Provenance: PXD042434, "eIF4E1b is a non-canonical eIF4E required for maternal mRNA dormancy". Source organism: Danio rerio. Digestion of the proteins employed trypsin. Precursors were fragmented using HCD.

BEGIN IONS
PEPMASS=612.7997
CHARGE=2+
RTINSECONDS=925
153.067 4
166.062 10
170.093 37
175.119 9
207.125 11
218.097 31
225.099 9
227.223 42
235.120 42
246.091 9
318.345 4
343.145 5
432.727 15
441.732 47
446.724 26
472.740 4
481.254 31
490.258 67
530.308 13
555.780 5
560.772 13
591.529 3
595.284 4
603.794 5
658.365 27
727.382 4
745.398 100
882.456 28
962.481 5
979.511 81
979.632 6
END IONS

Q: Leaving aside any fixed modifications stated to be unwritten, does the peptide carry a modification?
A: None to report.

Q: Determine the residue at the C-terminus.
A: R = arginine.

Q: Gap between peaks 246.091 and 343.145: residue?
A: Between the peaks lies a gap of 97.054, matching proline (P), for which the residue mass is 97.053.

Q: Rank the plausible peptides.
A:
- NMPHSQAVNAR: 0.99

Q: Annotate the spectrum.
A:
* 175.119 = y(1) +R
* 530.308 = y(5)
* 658.365 = y(6) +Q
* 745.398 = y(7) +S
* 882.456 = y(8) +H
* 441.732 = y(8) 2+
* 979.511 = y(9) +P
* 490.258 = y(9) 2+
* 555.780 = y(10) 2+ +M
* 246.091 = b(2) +NM
* 343.145 = b(3) +P
* 727.382 = y(7)-H2O
* 432.727 = y(8)-H2O 2+
* 962.481 = y(9)-NH3
* 481.254 = y(9)-H2O 2+
* 218.097 = a(2)
* 603.794 = parent-H2O 2+
* 207.125 = PH-CO internal
* 225.099 = HS internal
* 235.120 = PH internal

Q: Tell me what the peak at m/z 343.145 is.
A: Ion: b(3). m/z: 343.145. Corresponds to the first 3 residues (NMP), charge 1+.

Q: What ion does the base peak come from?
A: m/z 745.398 is due to y(7), that is, the last 7 residues (SQAVNAR), charge 1+.

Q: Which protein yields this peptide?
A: Unconventional myosin-Vb (myo5b, A0A8M9P3E4), residues 391 to 401.

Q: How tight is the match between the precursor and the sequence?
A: Computed m/z 612.7987, giving +1.6 ppm error.